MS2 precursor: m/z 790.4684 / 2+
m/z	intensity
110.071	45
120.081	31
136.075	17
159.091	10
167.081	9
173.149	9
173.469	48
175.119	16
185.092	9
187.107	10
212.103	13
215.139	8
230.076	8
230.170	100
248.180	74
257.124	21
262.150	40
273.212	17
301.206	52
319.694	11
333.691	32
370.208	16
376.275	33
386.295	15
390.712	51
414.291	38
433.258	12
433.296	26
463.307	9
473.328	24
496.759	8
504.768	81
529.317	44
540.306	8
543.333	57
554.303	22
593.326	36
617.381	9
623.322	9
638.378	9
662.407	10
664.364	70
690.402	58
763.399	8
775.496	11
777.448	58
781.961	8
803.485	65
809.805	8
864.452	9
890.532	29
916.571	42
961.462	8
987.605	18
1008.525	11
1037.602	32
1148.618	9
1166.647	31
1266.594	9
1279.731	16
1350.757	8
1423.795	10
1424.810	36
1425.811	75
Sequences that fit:
1) [TMT6plex]-AIEFLIAC[Carbamidomethyl]GK[TMT6plex] (very strong)
PTMs: a TMT 6/10/11-plex tag on the N-terminus, carbamidomethylation on C8 and a TMT 6/10/11-plex tag on K10; Molecular formula: C67[13C]8H124N14[15N]2O18S; Precursor error: +0.8 ppm; Share of listed intensity explained: 49%; Bonds covered: 9 of 9; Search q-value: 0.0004; Protein match: Dioxygenase-like protein (CTHT_0012010, G0S117); Residues: 68-77; Taxon: Chaetomium thermophilum; Measured neutral mass: 1578.922 Da
Fragment annotation: immonium F = 120.081 | cleaved tag = 230.170 | a1 = 273.212 | b1 = 301.206 | y1 = 376.275 | a2 = 386.295 | b2 = 414.291 | y2 = 433.296 | b3 = 543.333 | y3 = 593.326 | a4 = 662.407 | y4 = 664.364 | b4 = 690.402 | y5 = 777.448 | precursor-NH3++ = 781.961 | b5 = 803.485 | y6 = 890.532 | b6 = 916.571 | b7 = 987.605 | y7 = 1037.602 | y8 = 1166.647 | y9 = 1279.731

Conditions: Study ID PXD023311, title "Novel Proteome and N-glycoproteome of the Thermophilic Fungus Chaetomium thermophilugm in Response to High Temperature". Organism(s): Thermochaetoides thermophila. Sample conditions: strain: CGMCC 3.17990; material: mycelium; medium: CCM medium; time: 3 days growth; temperature: 30, 50 and 55 °C mixed in one TMT set; fraction: 2. Digest: trypsin. Fragmentation was carried out by HCD, with Q Exactive Plus as the instrument.